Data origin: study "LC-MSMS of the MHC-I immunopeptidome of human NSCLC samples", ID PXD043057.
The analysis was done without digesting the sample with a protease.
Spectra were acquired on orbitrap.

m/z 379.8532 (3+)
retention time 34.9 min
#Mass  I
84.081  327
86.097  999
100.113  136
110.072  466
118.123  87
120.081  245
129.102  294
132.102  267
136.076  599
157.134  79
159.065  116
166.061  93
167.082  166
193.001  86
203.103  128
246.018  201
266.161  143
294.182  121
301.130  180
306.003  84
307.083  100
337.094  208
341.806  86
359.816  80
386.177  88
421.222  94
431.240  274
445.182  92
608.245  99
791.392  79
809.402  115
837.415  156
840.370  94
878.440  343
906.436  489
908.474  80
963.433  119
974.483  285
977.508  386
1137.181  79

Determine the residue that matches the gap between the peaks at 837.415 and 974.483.
A gap of 137.068 fits histidine (H), residue mass 137.059.

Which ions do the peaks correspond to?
{"84.081": "imm(K-NH3)", "110.072": "imm(H)", "120.081": "imm(F)", "136.076": "imm(Y)", "294.182": "y2", "301.130": "b2", "431.240": "y3", "445.182": "b4", "608.245": "b5", "837.415": "y7", "974.483": "y8"}

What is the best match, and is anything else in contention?
YHSGYVHKF
Reliability: 99%
Could also be: none